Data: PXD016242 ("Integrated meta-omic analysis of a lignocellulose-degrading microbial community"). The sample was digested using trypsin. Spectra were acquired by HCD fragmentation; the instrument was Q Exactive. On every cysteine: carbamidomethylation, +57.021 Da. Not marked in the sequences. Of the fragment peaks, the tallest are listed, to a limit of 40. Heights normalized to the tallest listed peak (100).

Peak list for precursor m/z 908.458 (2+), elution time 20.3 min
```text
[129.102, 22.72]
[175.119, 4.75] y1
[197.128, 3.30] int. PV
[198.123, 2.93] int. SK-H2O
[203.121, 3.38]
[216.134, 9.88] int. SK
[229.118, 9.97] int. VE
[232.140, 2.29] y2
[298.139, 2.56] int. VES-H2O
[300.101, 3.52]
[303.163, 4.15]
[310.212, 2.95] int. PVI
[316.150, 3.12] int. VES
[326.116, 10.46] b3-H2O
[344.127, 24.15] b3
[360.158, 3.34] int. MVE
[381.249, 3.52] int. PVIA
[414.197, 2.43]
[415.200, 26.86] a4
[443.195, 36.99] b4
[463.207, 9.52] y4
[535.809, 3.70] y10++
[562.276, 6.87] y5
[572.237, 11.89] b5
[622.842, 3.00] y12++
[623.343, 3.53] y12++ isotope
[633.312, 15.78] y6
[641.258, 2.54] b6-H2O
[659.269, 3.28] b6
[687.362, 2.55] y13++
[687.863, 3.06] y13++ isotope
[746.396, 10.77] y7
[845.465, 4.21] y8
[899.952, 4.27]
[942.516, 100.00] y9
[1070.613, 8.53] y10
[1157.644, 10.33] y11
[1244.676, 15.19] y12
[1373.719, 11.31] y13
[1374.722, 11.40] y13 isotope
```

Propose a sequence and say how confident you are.
[Gln->pyro-Glu]-QTMVESSKPVIAVCAGR 99%

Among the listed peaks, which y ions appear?
y1, y2, y4, y5, y6, y7, y8, y9, y10, y11, y12 and y13.

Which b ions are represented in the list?
b3, b4, b5 and b6.